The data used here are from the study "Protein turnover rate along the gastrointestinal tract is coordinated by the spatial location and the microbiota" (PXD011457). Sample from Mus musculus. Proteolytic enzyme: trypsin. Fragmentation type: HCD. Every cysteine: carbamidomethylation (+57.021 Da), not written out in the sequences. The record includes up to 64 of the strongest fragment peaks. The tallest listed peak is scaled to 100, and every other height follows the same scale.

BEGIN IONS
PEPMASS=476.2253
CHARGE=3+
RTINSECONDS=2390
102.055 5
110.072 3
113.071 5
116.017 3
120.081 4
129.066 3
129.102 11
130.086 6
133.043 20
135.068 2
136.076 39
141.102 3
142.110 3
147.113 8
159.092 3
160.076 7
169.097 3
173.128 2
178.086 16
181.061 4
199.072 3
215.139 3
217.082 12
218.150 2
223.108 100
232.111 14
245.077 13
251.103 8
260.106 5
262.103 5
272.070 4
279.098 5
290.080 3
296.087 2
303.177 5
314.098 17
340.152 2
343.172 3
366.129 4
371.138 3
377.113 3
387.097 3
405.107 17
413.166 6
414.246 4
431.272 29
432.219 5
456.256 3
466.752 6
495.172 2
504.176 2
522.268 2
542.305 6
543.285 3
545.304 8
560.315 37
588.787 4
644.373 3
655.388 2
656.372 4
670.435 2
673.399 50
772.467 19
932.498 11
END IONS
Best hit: SYDECVLEGRAK
Probability: 0.99
Modified residues: only the fixed ones
Molecular formula: C59H95N17O22S
Error: -1.2 ppm
Matched intensity: 78%
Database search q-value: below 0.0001
Taxon: Mus musculus
Precursor neutral mass: 1425.654 Da
Fragment ions:
  102.055 E immonium
  129.102 y1-H2O
  130.086 y1-NH3
  133.043 C(cam) immonium
  136.076 Y immonium
  147.113 y1
  217.082 int. DE-CO
  218.150 y2
  223.108 a2
  232.111 int. CV-CO
  245.077 int. DE
  251.103 b2
  260.106 int. CV
  272.070 int. EC-H2O
  279.098 int. YD
  290.080 int. EC
  343.172 int. EGR
  366.129 b3
  387.097 int. DEC-H2O
  405.107 int. DEC
  414.246 y4-NH3
  431.272 y4
  456.256 int. LEGR
  466.752 y8^2+
  495.172 b4
  504.176 int. DECV
  522.268 y9-H2O^2+
  542.305 y5-H2O
  543.285 y5-NH3
  560.315 y5
  588.787 y10^2+
  655.388 y6-H2O
  656.372 y6-NH3
  673.399 y6
  772.467 y7
  932.498 y8